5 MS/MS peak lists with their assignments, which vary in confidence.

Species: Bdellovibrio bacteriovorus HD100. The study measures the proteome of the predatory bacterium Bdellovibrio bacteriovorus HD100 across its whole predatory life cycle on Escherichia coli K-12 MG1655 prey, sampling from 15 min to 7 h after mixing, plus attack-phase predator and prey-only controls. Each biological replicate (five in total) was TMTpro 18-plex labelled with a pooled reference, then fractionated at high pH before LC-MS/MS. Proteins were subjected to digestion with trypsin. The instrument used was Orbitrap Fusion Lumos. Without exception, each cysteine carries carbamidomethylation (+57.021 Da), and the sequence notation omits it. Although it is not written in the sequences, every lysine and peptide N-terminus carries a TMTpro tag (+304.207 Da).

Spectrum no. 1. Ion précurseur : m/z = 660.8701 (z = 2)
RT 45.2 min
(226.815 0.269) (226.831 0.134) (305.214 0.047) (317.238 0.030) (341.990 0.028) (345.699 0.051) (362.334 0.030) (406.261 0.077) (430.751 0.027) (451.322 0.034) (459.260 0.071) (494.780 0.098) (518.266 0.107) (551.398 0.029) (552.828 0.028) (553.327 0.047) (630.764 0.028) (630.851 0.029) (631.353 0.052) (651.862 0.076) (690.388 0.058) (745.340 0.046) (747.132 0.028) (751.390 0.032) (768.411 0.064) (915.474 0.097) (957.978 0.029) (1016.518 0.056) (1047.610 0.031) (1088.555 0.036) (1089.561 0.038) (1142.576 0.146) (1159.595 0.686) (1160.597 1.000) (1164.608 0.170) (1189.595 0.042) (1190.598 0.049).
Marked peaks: intact tag 305.214, b(1) 406.261, b(5)++ 430.751, b(6)++ 459.260, b(7)++ 494.780, y(6) 518.266, b(2) 553.327, y(7) 631.353, precursor-H2O++ 651.862, b(3) 690.388, y(8)-NH3 751.390, y(8) 768.411, y(9) 915.474
Call: TFHLGGAASR (50%); or TFHIGGAASR (50%)

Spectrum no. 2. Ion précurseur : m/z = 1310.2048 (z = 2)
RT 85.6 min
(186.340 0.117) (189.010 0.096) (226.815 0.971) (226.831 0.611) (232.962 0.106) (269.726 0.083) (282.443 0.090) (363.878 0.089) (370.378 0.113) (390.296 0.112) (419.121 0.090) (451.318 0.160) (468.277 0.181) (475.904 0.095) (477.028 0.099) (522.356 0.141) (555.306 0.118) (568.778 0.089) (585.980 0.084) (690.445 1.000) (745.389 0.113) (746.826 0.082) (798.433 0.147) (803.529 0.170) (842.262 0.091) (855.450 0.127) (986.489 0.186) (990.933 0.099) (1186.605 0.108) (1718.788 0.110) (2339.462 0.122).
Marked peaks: y(1) 451.318, b(1) 468.277, y(2) 522.356, b(2) 555.306, y(4) 690.445, b(5) 798.433, y(5) 803.529, b(6) 855.450, b(7) 986.489, b(9) 1186.605
Call: YSTAAGMSIGIDDMVIPAAK (99%)
Molecular formula: C103[13C]14H193N23[15N]4O35S2
From protein: DNA-directed RNA polymerase subunit beta' (rpoC, Q6MJ10)

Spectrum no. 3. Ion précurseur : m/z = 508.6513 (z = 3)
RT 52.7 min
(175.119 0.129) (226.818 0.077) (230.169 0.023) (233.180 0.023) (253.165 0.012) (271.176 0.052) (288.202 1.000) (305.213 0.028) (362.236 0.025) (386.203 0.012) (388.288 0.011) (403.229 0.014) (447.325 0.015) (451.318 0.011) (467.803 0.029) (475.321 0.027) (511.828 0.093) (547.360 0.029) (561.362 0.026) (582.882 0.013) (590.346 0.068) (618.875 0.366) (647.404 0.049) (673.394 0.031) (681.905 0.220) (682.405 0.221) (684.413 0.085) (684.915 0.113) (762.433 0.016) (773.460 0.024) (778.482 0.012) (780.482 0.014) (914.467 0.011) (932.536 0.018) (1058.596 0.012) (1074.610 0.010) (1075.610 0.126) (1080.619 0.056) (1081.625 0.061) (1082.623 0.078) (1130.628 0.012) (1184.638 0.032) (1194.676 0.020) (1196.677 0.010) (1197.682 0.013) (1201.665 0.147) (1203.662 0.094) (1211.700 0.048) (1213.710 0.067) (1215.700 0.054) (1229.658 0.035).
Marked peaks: y(1) 175.119, y(2)-NH3 271.176, y(2) 288.202, intact tag 305.213, b(1) 362.236, y(3)-NH3 386.203, y(3) 403.229, a(2) 447.325, y(5)++ 467.803, b(2) 475.321, b(4)++ 511.828, b(5)++ 561.362, b(3) 590.346, b(6)++ 618.875, int(DKV) 647.404, int(DKVD) 762.433
Call: GIDKVDIR (99%)
Molecular formula: C55[13C]14H120N14[15N]4O19
From protein: DNA-directed RNA polymerase subunit beta' (rpoC, Q6MJ10)

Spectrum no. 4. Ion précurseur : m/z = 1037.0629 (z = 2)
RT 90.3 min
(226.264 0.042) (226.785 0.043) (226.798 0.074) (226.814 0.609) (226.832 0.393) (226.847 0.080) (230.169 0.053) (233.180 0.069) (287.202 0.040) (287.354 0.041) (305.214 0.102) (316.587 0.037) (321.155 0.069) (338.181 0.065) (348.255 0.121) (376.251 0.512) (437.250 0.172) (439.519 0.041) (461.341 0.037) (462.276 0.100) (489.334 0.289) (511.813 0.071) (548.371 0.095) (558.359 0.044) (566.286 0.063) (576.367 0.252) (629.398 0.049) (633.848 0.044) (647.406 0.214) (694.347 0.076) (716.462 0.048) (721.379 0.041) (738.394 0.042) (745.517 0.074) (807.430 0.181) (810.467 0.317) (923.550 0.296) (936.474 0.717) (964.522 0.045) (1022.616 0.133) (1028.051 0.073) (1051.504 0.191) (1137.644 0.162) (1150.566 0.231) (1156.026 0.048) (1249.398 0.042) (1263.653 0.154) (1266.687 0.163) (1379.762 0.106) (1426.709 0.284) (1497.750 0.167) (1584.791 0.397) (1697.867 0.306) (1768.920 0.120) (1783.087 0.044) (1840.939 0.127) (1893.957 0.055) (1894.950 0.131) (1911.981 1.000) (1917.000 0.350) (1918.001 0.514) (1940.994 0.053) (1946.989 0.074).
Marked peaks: intact tag 305.214, y(2)-NH3 321.155, y(2) 338.181, a(1) 348.255, b(1) 376.251, y(3) 437.250, a(2) 461.341, b(2) 489.334, a(3) 548.371, b(3)-H2O 558.359, y(4) 566.286, b(3) 576.367, b(4)-H2O 629.398, b(4) 647.406, y(5) 694.347, y(6) 807.430, b(5) 810.467, b(6) 923.550, y(7) 936.474, b(7) 1022.616, precursor-H2O++ 1028.051, y(8) 1051.504, b(8) 1137.644, y(9) 1150.566, y(10) 1263.653, b(9) 1266.687, b(10) 1379.762, y(11) 1426.709, y(12) 1497.750, y(13) 1584.791, y(14) 1697.867
Call: ALSAYLVDEIQEVYR (99%)
Molecular formula: C88[13C]7H150N20[15N]2O29
From protein: DNA-directed RNA polymerase subunit beta' (rpoC, Q6MJ10)

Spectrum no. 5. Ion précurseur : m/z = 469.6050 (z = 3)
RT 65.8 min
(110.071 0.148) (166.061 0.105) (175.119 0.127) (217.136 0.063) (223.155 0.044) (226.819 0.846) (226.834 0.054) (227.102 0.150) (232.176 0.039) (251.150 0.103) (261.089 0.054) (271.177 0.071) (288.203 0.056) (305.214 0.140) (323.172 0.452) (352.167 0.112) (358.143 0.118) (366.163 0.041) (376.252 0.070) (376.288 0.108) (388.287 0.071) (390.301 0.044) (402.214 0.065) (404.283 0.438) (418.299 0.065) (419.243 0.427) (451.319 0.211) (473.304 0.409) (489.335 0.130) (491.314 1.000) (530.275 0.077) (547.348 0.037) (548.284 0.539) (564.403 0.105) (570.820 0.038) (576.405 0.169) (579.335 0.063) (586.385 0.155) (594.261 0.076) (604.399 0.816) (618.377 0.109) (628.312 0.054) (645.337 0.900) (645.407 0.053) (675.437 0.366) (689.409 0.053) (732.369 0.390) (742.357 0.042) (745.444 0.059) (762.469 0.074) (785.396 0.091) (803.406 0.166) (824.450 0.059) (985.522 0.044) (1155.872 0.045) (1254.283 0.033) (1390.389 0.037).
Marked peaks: y(1) 175.119, int(PE) 227.102, int(EM) 261.089, y(2)-NH3 271.177, y(2) 288.203, intact tag 305.214, y(5)++ 323.172, int(PEM) 358.143, a(1) 376.288, b(1) 404.283, y(3) 419.243, b(2)-H2O 473.304, b(2) 491.314, y(4)-H2O 530.275, y(4) 548.284, a(3) 576.405, b(3)-H2O 586.385, b(3) 604.399, y(5)-NH3 628.312, y(5) 645.337, b(4) 675.437, y(6) 732.369, b(5) 762.469, y(7)-H2O 785.396, y(7) 803.406
Call: VSLASPEMIR (99%)
Molecular formula: C55[13C]7H108N14[15N]2O18S
From protein: DNA-directed RNA polymerase subunit beta' (rpoC, Q6MJ10)